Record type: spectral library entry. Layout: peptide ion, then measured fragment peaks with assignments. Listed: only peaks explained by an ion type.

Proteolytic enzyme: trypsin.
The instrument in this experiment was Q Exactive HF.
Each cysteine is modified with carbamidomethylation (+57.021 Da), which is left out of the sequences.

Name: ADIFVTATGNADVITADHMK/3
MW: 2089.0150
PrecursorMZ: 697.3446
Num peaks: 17
169.061 224 b2-H2O
187.072 199 b2
273.118 165 int(TGN)
300.156 488 b3
415.213 155 y3
419.233 140 a4
447.224 155 b4
530.243 209 y4
601.276 202 y5
702.325 492 y6
772.868 145 y15++
815.416 999 y7
914.478 262 y8
1029.496 439 y9
1100.549 253 y10
1271.607 172 y12
1372.652 196 y13
Match confidence: 0.99

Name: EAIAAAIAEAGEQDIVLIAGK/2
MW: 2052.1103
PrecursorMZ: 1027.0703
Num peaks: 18
201.087 390 b2
204.135 197 y2
272.125 363 int(AEA)
275.172 728 y3
367.194 254 b4-H2O
388.254 250 y4
438.235 246 b5-H2O
456.243 620 b5
501.340 346 y5
509.273 223 b6-H2O
527.281 999 b6
640.371 233 b7
711.402 203 b8
1142.641 356 y11
1213.680 238 y12
1214.686 257 y12 M+1
1342.709 226 y13
1413.752 667 y14
Match confidence: 0.90

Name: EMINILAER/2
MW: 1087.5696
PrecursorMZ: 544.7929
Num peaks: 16
84.045 36 imm E-H2O
86.097 999 imm L/I
104.054 30 imm M
175.119 134 y1
200.139 58 int(IN-CO)
228.135 446 int(IN)
233.096 246 a2
243.080 37 b2-H2O
261.091 192 b2
304.162 45 y2
358.174 41 y3-NH3
375.200 202 y3
488.284 322 y4
601.364 253 y5
715.411 436 y6
828.493 186 y7
Match confidence: 0.99

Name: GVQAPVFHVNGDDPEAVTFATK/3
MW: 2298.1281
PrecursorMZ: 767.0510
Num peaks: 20
172.109 118 int(QA-CO)
200.103 166 int(QA)
285.158 999 b3
319.197 429 y3
356.194 124 b4
466.267 212 y4
481.255 171 int(PVFH)
482.262 256 y9++
567.314 494 y5
580.321 210 int(PVFHV)
737.417 230 y7
866.451 186 y8
874.411 159 y16++
963.514 897 y9
963.977 201 y18-NH3++
972.475 553 y18++
972.971 751 y18++ M+1
1063.504 235 y20-NH3++
1364.624 469 y13
1463.704 238 y14
Match confidence: 0.99

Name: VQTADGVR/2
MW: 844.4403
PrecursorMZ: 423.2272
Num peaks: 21
72.082 999 imm V
84.045 18 imm Q-NH3
101.071 16 imm Q
158.093 14 y1-NH3
175.119 136 y1
200.140 35 a2
211.108 238 b2-NH3
228.134 314 b2
230.114 12 int(QT)
311.170 13 b3-H2O
314.184 11 y3-NH3
329.184 14 b3
331.209 483 y3
364.688 246 y7-H2O++
429.213 37 y4-NH3
446.236 148 y4
517.273 165 y5
601.295 15 y6-NH3
618.321 682 y6
728.373 14 y7-H2O
729.351 20 y7-NH3
Match confidence: 0.99